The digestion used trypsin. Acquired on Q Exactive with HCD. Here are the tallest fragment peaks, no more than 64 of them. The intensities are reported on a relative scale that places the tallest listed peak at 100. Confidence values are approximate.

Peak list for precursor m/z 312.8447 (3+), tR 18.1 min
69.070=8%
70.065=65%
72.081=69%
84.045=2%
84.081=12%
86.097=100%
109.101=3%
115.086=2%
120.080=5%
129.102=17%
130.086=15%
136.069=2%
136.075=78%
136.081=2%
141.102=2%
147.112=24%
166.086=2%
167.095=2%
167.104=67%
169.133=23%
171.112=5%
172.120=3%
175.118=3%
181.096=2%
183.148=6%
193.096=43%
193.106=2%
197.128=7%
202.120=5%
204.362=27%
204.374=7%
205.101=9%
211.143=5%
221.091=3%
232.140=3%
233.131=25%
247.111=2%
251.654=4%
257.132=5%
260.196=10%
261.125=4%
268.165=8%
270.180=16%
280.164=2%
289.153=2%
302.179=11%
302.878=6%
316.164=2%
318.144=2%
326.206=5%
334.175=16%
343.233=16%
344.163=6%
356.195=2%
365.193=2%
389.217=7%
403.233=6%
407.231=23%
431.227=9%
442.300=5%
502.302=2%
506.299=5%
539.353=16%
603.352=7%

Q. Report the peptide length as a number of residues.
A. 8 residues in total.

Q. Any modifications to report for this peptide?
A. Yes, specifically oxidation on M6.

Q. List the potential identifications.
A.
1) IGYPVM(ox)IK - 0.99

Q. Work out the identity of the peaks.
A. {"imm. P": 70.065, "imm. V": 72.081, "imm. K-17": 84.081, "imm. L/I": 86.097, "y1-18": 129.102, "y1-17": 130.086, "imm. Y": 136.075, "y1": 147.112, "internal-PV-28": 169.133, "b2": 171.112, "internal-GY-28": 193.096, "internal-PV": 197.128, "internal-GY": 221.091, "internal-M(ox)I-28": 233.131, "internal-VM(ox)": 247.111, "y2": 260.196, "internal-M(ox)I": 261.125, "y5-64(2+)": 270.180, "y5(2+)": 302.179, "b3-18": 316.164, "internal-GYP": 318.144, "b3": 334.175, "y3-64": 343.233, "internal-PVM(ox)": 344.163, "y3-18": 389.217, "a4": 403.233, "y3": 407.231, "b4": 431.227, "y4-64": 442.300, "y4": 506.299, "y5-64": 539.353, "y5": 603.352}